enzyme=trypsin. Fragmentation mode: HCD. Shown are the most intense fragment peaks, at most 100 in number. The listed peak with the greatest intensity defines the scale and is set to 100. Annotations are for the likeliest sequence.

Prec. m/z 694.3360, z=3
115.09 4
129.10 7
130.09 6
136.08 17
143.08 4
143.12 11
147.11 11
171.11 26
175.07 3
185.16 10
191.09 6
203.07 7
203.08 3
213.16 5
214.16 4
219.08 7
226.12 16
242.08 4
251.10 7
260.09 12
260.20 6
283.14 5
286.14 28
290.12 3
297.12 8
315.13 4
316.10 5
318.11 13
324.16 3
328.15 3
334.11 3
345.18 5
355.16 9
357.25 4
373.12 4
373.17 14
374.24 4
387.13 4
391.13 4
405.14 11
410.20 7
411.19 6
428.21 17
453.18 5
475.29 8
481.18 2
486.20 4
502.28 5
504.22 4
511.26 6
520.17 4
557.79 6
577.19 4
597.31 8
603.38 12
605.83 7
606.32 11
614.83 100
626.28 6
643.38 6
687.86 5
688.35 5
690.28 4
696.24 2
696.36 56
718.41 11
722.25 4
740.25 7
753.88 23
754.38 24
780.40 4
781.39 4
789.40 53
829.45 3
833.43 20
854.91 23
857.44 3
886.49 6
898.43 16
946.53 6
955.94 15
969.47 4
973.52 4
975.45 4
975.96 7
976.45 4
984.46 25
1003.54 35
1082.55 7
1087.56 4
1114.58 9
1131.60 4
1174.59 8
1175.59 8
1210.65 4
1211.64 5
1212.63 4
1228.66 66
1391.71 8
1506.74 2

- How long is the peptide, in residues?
  Residues: 19.

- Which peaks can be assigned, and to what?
  147.11 = y1 +K; 260.20 = y2 +I; 374.24 = y3 +N; 475.29 = y4 +T; 603.38 = y5 +K; 718.41 = y6 +D; 833.43 = y7 +D; 946.53 = y8 +L; 1003.54 = y9 +G; 502.28 = y9++; 1131.60 = y10 +Q; 1228.66 = y11 +P; 614.83 = y11++; 1391.71 = y12 +Y; 696.36 = y12++; 1506.74 = y13 +N[Deamidated]; 753.88 = y13++; 789.40 = y14++ +A; 854.91 = y15++ +M; 898.43 = y16++ +S; 955.94 = y17++ +D; 984.46 = y18++ +G; 171.11 = b2 +LG; 286.14 = b3 +D; 373.17 = b4 +S; 504.22 = b5 +M; 690.28 = b7 +AN[Deamidated]; 129.10 = y1-H2O; 130.09 = y1-NH3; 1114.58 = y10-NH3; 557.79 = y10-NH3++; 1210.65 = y11-H2O; 605.83 = y11-H2O++; 606.32 = y11-NH3++; 687.86 = y12-NH3++; 975.45 = y18-H2O++; 355.16 = b4-H2O; 486.20 = b5-H2O; 143.12 = a2; 345.18 = a4; 175.07 = internal DS-CO; 191.09 = internal SM-CO; 203.07 = internal DS; 203.08 = internal MA; 219.08 = internal SM; 226.12 = internal PQ; 242.08 = internal GDS-H2O; 260.09 = internal GDS; 283.14 = internal PQG; 290.12 = internal SMA; 316.10 = internal DSM-H2O; 318.11 = internal MAN[Deamidated]; 334.11 = internal DSM; 391.13 = internal GDSM; 405.14 = internal DSMA; 481.18 = internal MAN[Deamidated]Y; 626.28 = internal PQGLDD; 136.08 = Y immonium; 754.38 = y13++ isotope; 975.96 = y18-H2O++ isotope; 1211.64 = y11-H2O isotope

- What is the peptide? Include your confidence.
  LGDSMAN[Deamidated]YPQGLDDKTNIK
Est. probability: 0.99

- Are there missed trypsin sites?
  Missed after K15; count 1.

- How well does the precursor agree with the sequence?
  The computed m/z is 694.3334; the error is therefore +3.8 ppm.

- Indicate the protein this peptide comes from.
  Neuritin (NRN1, Q9NPD7), residues 45 to 63.